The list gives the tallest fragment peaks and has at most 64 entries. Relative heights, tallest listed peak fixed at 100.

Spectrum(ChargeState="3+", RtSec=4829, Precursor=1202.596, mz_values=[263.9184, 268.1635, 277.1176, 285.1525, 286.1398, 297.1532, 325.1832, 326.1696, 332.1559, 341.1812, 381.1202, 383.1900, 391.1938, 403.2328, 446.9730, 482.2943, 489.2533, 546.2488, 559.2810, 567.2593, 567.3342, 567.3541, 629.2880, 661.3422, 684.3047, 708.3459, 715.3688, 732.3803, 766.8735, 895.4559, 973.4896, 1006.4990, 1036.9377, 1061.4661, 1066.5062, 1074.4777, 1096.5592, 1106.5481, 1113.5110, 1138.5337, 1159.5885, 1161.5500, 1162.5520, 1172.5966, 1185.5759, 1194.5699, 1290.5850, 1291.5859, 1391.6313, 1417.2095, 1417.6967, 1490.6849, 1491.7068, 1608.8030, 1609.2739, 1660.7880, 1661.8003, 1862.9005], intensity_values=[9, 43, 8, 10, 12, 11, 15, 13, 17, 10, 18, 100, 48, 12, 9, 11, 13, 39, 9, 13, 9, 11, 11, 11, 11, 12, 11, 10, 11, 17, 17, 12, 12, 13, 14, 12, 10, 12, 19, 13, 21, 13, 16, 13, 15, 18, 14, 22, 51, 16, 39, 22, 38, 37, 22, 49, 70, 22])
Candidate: [Carbamidomethyl]-GIYPAVDPLDSTSTMLQVGIVTEEHYATAENVK - less likely
Measured neutral mass: 3604.766 Da
Interpreted peaks: internal-PAV = 268.1635 | internal-QVG = 285.1525 | internal-DPL = 326.1696 | internal-YPA = 332.1559 | internal-PAVD = 383.1900 | b3 = 391.1938 | y4 = 489.2533 | b5 = 559.2810 | y6 = 661.3422 | y7-NH3 = 715.3688 | y7 = 732.3803 | y8 = 895.4559 | y10 = 1161.5500 | y10 13C = 1162.5520 | b11 = 1185.5759 | y11 = 1290.5850 | y11 13C = 1291.5859 | y12 = 1391.6313 | y26++ = 1417.2095 | y13 = 1490.6849 | y15 = 1660.7880 | y15 13C = 1661.8003

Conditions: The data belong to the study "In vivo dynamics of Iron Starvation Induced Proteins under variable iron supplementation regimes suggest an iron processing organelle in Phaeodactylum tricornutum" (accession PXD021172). Organism of origin: Phaeodactylum tricornutum. Conditions of this sample: material: cells. enzyme=trypsin. Acquisition instrument: Q Exactive Plus.